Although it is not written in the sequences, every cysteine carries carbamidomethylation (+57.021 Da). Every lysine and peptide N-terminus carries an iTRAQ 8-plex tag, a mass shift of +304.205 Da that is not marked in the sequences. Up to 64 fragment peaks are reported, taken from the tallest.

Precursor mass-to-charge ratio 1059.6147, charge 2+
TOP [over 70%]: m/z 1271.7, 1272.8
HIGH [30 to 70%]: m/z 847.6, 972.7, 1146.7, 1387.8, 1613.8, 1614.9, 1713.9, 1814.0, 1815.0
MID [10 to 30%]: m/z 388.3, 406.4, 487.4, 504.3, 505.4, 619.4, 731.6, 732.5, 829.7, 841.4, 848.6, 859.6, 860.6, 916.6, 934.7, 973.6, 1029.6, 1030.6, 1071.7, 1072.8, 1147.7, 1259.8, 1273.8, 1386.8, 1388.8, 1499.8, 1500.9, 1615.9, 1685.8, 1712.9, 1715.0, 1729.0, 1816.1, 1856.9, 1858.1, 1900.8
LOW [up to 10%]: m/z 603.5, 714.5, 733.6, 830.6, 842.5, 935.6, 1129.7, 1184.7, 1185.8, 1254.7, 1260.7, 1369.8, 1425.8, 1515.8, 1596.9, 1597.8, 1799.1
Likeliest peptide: TVNLDSLVLQQVLESR
Probability: 90%
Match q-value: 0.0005
Observed mass: 2117.215 Da
Residues the ladder does not order: L13-E14, S15-R16
Explained peaks:
504.3	y4
603.5	y5
731.6	y6
859.6	y7
972.7	y8
1071.7	y9
1184.7	y10
1271.7	y11
1386.8	y12
1499.8	y13
1613.8	y14
1712.9	y15
406.4	b1
505.4	b2
619.4	b3
732.5	b4
847.6	b5
934.7	b6
1146.7	b8
1259.8	b9
1387.8	b10
1515.8	b11
1614.9	b12
1856.9	b14
841.4	y7-H2O
1254.7	y11-NH3
829.7	b5-H2O
916.6	b6-H2O
1029.6	b7-H2O
1129.7	b8-NH3
1369.8	b10-H2O or y12-NH3
1596.9	b12-H2O or y14-NH3
733.6	b4 iso1
848.6	b5 iso1
860.6	y7 iso1
935.6	b6 iso1
973.6	y8 iso1
1147.7	b8 iso1
1260.7	b9 iso1
1272.8	y11 iso1
1388.8	b10 iso1
1615.9	b12 iso1
1713.9	y15 iso1
1858.1	b14 iso1

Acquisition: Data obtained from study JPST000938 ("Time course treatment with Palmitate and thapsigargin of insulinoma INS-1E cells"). Sample origin: Rattus rattus. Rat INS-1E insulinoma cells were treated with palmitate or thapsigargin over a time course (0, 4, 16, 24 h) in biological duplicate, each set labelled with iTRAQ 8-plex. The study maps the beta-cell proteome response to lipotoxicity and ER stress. Cleavage enzyme: trypsin. Instrument and fragmentation method: LTQ Orbitrap Velos, CID. Low-resolution MS/MS; allow 0.5 m/z on fragment masses.